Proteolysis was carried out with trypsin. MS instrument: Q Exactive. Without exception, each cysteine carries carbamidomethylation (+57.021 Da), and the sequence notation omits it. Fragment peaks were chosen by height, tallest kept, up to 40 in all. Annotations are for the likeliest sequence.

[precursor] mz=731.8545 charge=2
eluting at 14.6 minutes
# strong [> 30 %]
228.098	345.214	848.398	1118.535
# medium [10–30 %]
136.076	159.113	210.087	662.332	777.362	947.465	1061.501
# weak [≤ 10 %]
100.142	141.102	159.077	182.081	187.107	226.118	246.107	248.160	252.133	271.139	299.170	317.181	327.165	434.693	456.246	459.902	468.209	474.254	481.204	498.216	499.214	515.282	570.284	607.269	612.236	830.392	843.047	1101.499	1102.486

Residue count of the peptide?
Residue count: 15.

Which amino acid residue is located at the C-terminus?
It is lysine (K).

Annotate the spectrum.
159.08 = b2, 159.11 = int. SV-CO, 187.11 = int. SV, 228.10 = b3-H2O, 246.11 = b3, 248.16 = y2, 271.14 = int. VGN, 327.17 = b4-H2O, 345.21 = y3, 456.25 = y4-H2O, 474.25 = y4, 499.21 = b6-NH3, 662.33 = y6, 777.36 = y7, 830.39 = y8-H2O, 848.40 = y8, 947.47 = y9, 1061.50 = y10, 1101.50 = y11-NH3, 1118.54 = y11

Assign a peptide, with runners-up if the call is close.
ASSVGNVADSTEPTK
How sure: very high

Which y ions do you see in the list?
y2, y3, y4, y6, y7, y8, y9, y10 and y11.

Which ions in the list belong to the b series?
b2 and b3.

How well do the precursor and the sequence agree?
The theoretical value, m/z 731.8546, yields a relative error of -0.2 ppm.

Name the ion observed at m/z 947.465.
m/z 947.465 is y9: the last 9 residues (VADSTEPTK), charge 1+.